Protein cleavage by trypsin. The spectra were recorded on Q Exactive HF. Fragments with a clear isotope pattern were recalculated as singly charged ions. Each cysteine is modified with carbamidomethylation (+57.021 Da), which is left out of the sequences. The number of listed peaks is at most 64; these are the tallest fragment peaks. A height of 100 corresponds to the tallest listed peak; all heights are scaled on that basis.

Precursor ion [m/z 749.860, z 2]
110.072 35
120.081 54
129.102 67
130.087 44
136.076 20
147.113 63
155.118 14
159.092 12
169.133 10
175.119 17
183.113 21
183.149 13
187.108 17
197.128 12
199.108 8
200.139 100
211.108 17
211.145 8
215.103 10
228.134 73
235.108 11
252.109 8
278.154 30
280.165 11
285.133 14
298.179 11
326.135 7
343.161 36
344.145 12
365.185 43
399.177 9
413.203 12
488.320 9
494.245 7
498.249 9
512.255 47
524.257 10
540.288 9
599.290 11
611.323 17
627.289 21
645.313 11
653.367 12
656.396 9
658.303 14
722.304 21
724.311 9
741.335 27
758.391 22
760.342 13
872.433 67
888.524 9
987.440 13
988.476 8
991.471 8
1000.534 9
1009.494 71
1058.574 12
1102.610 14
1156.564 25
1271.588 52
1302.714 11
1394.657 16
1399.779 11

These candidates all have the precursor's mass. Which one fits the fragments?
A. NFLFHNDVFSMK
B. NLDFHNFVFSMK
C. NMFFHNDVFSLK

Answer: B

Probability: 0.99
Matched peaks: immonium H at 110.072; immonium F at 120.081; y_1-18 at 129.102; y_1-17 at 130.087; y_1 at 147.113; a_2 at 200.139; b_2-17 at 211.108; b_2 at 228.134; FS internal at 235.108; HN internal at 252.109; y_2 at 278.154; FH internal at 285.133; b_3-17 at 326.135; b_3 at 343.161; y_3 at 365.185; FHN internal at 399.177; y_4-18 at 494.245; HNFV internal at 498.249; y_4 at 512.255; a_5 at 599.290; y_5 at 611.323; b_5 at 627.289; b_6-17 at 724.311; b_6 at 741.335; y_6 at 758.391; y_7 at 872.433; y_8 at 1009.494; y_9 at 1156.564; y_10 at 1271.588